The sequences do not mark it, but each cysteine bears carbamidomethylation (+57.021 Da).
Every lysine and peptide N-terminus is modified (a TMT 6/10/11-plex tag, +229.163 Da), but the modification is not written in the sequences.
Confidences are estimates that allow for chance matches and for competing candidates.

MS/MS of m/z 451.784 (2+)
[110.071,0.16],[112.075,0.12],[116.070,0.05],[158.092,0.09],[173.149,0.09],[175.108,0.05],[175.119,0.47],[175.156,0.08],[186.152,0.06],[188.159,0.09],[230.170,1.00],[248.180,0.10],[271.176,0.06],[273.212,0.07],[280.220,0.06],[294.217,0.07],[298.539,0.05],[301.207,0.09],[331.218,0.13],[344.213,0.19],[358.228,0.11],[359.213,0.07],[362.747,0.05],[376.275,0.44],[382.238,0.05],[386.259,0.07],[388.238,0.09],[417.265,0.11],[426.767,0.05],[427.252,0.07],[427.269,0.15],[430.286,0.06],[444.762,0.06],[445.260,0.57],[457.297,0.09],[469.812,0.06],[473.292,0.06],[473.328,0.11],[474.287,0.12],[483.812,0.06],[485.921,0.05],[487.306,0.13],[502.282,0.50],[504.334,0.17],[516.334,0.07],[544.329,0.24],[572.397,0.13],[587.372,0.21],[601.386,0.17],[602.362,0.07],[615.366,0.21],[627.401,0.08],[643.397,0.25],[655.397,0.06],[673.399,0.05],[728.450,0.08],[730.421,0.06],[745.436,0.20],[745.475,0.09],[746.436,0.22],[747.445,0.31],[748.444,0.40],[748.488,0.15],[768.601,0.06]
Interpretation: AGVSAIR, probability 0.80 or AGVSALR, probability 0.10 or ATAAALR, probability 0.10
Neutral mass: 901.553 Da
Fragment assignments (first sequence): 158.092 = y1-NH3, 175.119 = y1, 230.170 = intact tag, 271.176 = y2-NH3, 273.212 = a1, 301.207 = b1, 358.228 = b2, 457.297 = b3, 516.334 = a4, 544.329 = b4, 587.372 = a5, 602.362 = y6, 615.366 = b5, 728.450 = b6

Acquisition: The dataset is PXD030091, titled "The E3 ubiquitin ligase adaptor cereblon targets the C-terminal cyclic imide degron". Species listed for the study: Homo sapiens and Bos taurus. Recorded for this sample: strain: MM.1S; material: cells. Digestion: trypsin. Fragmentation: HCD; instrument: Orbitrap Fusion Lumos.